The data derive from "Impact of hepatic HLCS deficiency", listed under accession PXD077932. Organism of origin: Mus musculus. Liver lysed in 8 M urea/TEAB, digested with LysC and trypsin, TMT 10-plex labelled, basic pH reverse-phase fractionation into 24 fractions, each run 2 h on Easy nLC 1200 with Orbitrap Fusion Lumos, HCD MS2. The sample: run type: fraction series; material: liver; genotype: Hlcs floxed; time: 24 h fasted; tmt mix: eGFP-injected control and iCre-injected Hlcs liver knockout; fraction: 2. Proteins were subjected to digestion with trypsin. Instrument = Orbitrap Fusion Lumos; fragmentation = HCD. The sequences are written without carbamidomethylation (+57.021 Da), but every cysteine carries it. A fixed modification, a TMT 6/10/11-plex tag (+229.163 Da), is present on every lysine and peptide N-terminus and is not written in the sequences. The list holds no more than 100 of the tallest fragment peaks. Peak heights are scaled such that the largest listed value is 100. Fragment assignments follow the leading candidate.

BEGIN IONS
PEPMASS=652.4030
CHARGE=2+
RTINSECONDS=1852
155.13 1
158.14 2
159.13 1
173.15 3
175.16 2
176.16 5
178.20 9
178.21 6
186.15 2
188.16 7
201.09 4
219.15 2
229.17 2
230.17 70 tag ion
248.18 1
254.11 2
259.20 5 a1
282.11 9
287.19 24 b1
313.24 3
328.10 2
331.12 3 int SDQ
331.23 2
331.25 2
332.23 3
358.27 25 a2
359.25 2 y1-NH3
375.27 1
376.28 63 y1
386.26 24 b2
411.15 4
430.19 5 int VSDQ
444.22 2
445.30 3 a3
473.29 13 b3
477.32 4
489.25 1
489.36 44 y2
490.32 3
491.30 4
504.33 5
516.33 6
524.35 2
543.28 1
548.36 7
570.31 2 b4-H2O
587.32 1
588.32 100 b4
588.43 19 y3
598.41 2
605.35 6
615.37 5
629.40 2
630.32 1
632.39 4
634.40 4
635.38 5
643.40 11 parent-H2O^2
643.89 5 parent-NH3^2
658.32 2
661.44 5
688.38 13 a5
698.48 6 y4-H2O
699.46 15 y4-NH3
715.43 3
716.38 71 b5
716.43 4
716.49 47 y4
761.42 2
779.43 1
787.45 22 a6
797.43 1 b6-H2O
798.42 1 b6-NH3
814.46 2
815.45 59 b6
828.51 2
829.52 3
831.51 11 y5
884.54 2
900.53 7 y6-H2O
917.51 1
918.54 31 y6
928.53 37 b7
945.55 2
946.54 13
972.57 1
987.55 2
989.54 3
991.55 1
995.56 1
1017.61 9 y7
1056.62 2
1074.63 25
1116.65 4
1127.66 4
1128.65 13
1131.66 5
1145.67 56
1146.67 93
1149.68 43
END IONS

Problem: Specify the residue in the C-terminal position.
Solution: It is lysine (K).

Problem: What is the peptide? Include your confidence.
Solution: GVSDQVLK
Probability: 99%
Other candidates: n/a

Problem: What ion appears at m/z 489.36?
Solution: Ion y2 is the peak at m/z 489.36: the last 2 residues (LK), charge 1+.

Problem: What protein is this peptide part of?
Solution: ATP-binding cassette sub-family D member 3 (Abcd3, Q91VT3), residues 536 to 543.

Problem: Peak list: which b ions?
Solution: b1, b2, b3, b4, b5, b6 and b7.

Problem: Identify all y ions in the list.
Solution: y1, y2, y3, y4, y5, y6 and y7.